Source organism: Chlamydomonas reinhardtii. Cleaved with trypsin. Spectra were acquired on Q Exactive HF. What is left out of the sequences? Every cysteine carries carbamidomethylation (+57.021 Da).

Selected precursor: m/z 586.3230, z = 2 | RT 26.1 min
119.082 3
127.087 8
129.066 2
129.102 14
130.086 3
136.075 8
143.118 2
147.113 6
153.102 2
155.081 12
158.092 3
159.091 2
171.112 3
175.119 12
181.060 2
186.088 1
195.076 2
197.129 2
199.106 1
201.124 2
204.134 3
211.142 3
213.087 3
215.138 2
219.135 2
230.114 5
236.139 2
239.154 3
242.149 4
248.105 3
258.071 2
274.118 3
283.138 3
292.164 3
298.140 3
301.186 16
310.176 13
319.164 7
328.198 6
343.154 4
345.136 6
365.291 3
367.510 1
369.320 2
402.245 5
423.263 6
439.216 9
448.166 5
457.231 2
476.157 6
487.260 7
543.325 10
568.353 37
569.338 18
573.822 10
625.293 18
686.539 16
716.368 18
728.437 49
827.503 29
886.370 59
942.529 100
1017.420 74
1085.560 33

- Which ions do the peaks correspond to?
  175.119 = y1 +R, 402.245 = y3 +NL, 728.437 = y6 +NVI, 827.503 = y7 +V, 942.529 = y8 +D, 230.114 = b2 +TQ, 345.136 = b3 +D, 158.092 = y1-NH3, 213.087 = b2-NH3

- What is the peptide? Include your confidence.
  TQDVNVINLR
Confidence in the match: 90%

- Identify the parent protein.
  Glycoside hydrolase family 42 N-terminal domain-containing protein (CHLRE_02g117250v5, A0A2K3E3E1), residues 219 to 228.

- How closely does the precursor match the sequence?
  The calculated m/z comes out at 586.3251, for an error of -3.6 ppm.

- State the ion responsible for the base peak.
  m/z 942.529 = y8; the last 8 residues (DVNVINLR), charge 1+.